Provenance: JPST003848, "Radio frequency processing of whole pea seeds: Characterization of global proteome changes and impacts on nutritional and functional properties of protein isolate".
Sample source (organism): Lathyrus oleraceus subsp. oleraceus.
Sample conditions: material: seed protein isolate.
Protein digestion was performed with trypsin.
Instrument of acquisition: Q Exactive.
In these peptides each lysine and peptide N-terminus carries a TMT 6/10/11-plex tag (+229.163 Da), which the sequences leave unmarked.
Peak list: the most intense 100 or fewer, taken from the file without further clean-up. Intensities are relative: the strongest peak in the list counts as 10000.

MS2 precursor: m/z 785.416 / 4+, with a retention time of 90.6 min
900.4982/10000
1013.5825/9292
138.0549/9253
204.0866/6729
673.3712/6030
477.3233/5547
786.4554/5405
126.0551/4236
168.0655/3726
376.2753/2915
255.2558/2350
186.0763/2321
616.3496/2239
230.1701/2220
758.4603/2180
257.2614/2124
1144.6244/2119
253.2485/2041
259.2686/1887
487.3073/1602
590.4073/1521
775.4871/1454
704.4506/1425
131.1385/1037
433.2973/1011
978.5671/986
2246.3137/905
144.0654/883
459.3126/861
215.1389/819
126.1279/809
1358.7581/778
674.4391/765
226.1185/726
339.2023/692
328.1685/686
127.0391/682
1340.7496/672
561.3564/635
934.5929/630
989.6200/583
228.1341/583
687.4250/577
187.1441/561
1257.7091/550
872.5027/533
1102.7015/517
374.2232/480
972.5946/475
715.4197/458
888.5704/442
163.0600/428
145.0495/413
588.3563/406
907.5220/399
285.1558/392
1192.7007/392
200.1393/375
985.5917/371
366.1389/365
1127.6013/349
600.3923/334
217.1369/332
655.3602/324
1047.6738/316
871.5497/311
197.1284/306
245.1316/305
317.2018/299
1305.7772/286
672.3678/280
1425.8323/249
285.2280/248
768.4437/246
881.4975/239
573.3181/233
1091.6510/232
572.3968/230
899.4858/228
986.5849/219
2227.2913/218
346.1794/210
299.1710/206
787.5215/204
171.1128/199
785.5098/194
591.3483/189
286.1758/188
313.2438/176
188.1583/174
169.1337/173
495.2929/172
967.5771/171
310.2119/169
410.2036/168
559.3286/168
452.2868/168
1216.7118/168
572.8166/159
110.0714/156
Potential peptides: unknown